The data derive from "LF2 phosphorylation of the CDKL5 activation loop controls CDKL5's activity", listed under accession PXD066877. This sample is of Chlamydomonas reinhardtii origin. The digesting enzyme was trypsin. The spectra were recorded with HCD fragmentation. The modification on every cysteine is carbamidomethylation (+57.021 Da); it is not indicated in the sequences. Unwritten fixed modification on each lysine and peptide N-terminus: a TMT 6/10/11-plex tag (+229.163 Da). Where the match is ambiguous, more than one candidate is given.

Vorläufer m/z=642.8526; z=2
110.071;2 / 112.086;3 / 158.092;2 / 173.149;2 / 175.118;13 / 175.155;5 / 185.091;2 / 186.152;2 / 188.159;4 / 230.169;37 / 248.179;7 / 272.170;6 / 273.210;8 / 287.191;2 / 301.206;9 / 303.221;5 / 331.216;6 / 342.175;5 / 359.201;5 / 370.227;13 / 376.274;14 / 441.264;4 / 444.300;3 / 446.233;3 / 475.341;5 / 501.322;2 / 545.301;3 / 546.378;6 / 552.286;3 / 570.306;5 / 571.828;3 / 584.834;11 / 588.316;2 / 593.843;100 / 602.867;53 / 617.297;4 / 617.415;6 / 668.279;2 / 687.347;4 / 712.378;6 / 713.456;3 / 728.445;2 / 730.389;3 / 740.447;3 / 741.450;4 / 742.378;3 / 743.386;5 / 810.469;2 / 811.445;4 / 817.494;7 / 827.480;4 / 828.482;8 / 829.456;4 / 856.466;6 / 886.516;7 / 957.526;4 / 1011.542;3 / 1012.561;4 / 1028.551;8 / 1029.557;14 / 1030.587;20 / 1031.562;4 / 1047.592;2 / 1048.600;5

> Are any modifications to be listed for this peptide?
Yes. What should be reported: phosphorylation on S2.

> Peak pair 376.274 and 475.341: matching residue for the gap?
The gap equals 99.067 and corresponds to valine (V), which has a residue mass of 99.068.

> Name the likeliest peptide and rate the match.
1. AS[+79.9663]AEAAVK | near certain

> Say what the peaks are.
376.274: y1
475.341: y2
546.378: y3
617.415: y4
817.494: y6
301.206: b1
668.279: b4
728.445: y5-18
886.516: y7-98
370.227: b2-98
441.264: b3-98
570.306: b4-98
712.378: b6-98
811.445: b7-98
273.210: a1
230.169: cleaved tag

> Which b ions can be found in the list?
b1 and b4.